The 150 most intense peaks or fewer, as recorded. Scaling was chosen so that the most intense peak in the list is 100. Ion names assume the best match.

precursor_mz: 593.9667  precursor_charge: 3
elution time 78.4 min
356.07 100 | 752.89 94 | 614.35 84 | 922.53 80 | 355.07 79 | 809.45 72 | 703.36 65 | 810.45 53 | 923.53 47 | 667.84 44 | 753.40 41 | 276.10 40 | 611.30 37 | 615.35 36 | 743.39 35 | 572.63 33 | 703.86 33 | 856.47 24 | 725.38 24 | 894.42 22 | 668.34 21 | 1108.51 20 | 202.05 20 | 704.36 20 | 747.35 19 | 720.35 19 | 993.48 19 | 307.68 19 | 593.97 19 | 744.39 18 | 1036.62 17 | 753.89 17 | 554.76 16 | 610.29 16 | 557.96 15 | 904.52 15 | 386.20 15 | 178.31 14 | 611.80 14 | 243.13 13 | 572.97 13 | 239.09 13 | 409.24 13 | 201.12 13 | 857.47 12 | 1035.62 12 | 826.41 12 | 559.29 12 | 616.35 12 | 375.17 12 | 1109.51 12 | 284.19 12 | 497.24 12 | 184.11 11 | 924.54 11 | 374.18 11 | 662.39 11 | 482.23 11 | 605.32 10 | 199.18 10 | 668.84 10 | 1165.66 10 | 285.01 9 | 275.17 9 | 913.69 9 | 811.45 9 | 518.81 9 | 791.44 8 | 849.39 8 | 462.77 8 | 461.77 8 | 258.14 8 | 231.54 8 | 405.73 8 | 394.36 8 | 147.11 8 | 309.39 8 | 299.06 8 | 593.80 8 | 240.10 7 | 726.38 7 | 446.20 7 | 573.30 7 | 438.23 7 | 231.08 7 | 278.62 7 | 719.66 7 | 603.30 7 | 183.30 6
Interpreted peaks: 276.10 (b2) | 284.19 (int. VAL) | 374.18 (y6++) | 375.17 (b3) | 446.20 (b4) | 482.23 (y4) | 497.24 (y8++) | 554.76 (y9++) | 559.29 (b5) | 572.63 (prec-CH4SO+++) | 572.97 (prec-CH4SO+++ isotope) | 573.30 (prec-CH4SO+++ 2nd isotope) | 610.29 (y5) | 611.30 (y10++) | 611.80 (y10++ isotope) | 667.84 (y11++) | 668.34 (y11++ isotope) | 668.84 (y11++ 2nd isotope) | 703.36 (y12++) | 703.86 (y12++ isotope) | 704.36 (y12++ 2nd isotope) | 747.35 (y6) | 752.89 (y13++) | 753.40 (y13++ isotope) | 753.89 (y13++ 2nd isotope) | 826.41 (y14++) | 894.42 (y7) | 993.48 (y8) | 1108.51 (y9) | 1109.51 (y9 isotope)
Shortlist: {"[Carbamidomethyl]-AM[Oxidation]VALIDVFHQYSGR": "medium"}
Measured neutral mass: 1778.878 Da

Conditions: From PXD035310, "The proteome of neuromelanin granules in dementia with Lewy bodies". Sample origin: Homo sapiens. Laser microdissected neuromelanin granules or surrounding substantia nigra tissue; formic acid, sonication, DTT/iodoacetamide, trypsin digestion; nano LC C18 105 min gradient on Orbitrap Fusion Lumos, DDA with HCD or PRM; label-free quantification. Proteins were subjected to digestion with trypsin. Tandem mass spectra were obtained on Orbitrap Fusion Lumos by means of HCD fragmentation.